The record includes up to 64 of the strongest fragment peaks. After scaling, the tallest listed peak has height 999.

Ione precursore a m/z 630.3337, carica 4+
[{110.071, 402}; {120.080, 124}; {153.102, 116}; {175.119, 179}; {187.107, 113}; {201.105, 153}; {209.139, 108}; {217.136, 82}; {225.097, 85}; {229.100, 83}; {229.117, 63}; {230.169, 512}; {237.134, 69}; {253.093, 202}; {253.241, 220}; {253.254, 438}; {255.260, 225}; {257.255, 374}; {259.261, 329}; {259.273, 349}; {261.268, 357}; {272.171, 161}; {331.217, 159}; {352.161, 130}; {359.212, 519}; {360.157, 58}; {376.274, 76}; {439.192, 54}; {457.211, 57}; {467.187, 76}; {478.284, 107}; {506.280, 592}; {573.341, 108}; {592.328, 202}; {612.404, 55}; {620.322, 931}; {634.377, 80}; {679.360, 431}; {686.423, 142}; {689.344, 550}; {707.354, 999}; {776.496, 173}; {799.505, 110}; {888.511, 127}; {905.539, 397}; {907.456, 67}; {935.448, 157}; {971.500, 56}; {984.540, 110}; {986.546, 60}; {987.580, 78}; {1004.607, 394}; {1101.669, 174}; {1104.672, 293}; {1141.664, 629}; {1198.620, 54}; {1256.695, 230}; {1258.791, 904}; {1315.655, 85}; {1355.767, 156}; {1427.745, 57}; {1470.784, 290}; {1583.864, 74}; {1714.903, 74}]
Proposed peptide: (tmt)-EFNSPMLDVDHVEFK(tmt)PR
How sure: 99%
Mods: a TMT 6/10/11-plex tag on the N-terminus and a TMT 6/10/11-plex tag on K15 | Calculated mass: 2517.3092 Da | Matched intensity: 67% | Bond coverage: 15 of 16 | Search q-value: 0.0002 | Protein: Uncharacterized protein (MGAL_10B059161, A0A8B6FT76) | Organism: Mytilus galloprovincialis | Observed mass: 2517.306 Da | Order taken from the database: F14-K15
Peaks accounted for: 707.354 is b4, 620.322 is b3, 1141.664 is y7, 506.280 is b2, 689.344 is b4-H2O, 359.212 is b1, 230.169 is intact tag, 679.360 is a4, 110.071 is H immonium, 905.539 is y5, 1004.607 is y6, 1470.784 is y10, 1256.695 is y8, 253.093 is int(DH), 592.328 is a3, 175.119 is y1, 776.496 is y4, 272.171 is y2, 331.217 is a1, 935.448 is b6, 1355.767 is y9, 201.105 is int(PM-CO), 352.161 is int(VDH), 888.511 is y5-NH3, 120.080 is F immonium, 209.139 is int(HV-CO), 478.284 is a2, 225.097 is int(DH-CO), 229.100 is int(PM), 634.377 is int(EFK(tmt)), 987.580 is y6-NH3, 467.187 is int(DVDH), 1583.864 is y11, 1714.903 is y12, 237.134 is int(HV), 907.456 is a6, 229.117 is int(LD), 360.157 is int(MLD), 457.211 is int(PMLD), 612.404 is y3-NH3

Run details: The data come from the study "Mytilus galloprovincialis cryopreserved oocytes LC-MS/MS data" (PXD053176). Taxon: Mytilus galloprovincialis. Recorded for this sample: material: oocytes; multiplexed conditions: seawater control, DMSO 1.5 M, ethylene glycol 1.5 M, each cryoprotectant with flash freezing or monitored slow freezing; fraction: 5. Digest: trypsin. Acquisition was done on LTQ Orbitrap Elite.